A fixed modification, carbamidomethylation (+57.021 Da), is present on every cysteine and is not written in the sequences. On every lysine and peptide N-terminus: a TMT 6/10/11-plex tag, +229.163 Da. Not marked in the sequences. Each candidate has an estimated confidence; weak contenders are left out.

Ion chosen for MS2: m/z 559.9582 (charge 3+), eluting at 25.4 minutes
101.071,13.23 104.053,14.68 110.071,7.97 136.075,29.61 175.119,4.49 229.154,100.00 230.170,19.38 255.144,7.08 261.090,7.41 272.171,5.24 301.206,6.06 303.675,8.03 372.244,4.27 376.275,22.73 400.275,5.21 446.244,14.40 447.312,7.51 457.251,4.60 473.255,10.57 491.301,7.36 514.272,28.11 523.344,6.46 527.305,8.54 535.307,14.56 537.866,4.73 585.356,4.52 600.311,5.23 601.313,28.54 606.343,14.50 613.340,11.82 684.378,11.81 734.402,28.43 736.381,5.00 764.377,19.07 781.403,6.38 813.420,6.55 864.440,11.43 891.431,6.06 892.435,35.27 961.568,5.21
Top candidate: AAYAQMEAVGANPR
Match confidence: 0.99
Monoisotopic mass: 1676.8507 Da; Precursor error: +1.2 ppm; Measured neutral mass: 1676.853 Da; Order not fixed by the main ion series: A11-N12
Peak labels:
- imm. Q, 101.071
- imm. M, 104.053
- imm. Y, 136.075
- y1, 175.119
- whole tag, 230.170
- y2-NH3, 255.144
- y2, 272.171
- b1, 301.206
- b2, 372.244
- y4, 457.251
- y5, 514.272
- b3, 535.307
- b4, 606.343
- y6, 613.340
- y7, 684.378
- b5, 734.402
- y8, 813.420

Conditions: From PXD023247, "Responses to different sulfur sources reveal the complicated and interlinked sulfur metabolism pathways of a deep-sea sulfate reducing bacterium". The sample analysed here came from Oceanidesulfovibrio marinus. Sample details: run type: fraction series; strain: CS1; material: cells. Proteolysis was carried out with trypsin. Precursors were fragmented using HCD; instrument: Q Exactive Plus.